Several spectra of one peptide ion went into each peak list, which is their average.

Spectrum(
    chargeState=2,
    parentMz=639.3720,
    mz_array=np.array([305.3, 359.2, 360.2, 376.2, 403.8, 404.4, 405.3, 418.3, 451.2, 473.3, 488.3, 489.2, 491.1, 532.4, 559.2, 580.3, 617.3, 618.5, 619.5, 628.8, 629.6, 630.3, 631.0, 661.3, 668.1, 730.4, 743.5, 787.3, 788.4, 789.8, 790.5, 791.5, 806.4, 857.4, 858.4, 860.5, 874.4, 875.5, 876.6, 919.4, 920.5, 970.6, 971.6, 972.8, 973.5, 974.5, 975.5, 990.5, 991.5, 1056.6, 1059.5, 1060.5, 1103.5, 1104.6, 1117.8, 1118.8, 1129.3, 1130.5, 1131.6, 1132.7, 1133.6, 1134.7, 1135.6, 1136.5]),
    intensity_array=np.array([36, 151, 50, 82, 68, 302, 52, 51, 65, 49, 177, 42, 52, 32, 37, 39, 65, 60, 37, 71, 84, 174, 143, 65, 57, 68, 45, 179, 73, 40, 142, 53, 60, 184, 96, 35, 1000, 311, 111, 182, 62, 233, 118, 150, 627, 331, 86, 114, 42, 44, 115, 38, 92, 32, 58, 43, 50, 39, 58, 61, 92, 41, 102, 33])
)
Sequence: [+304.2054]-VSGLEEAIR (0.99)
Calculated monoisotopic mass: 1276.7294 Da | Explained intensity: 53% | Bonds covered: 8 of 8 | Protein: Methionine aminopeptidase 1B, chloroplastic (MAP1B, Q9FV52) | Position in protein: 64-72 | Protein's organism: Arabidopsis thaliana | Order not fixed by the main ion series: none
Peak assignments:
- 359.2: y3
- 360.2: y3 M+1
- 376.2: a1
- 404.4: b1
- 405.3: b1 M+1
- 473.3: b2-H2O
- 488.3: y4
- 489.2: y4 M+1
- 617.3: y5
- 630.3: parent-H2O^2
- 661.3: b4
- 730.4: y6
- 787.3: y7
- 788.4: y7 M+1
- 790.5: b5
- 791.5: b5 M+1
- 857.4: y8-NH3
- 858.4: y8-NH3 M+1
- 874.4: y8
- 875.5: y8 M+1
- 919.4: b6
- 920.5: b6 M+1
- 990.5: b7
- 991.5: b7 M+1
- 1103.5: b8
- 1104.6: b8 M+1

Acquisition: The material is from Arabidopsis thaliana. Fragmentation was done with CID. MS2 resolution: low (0.5 m/z tolerance).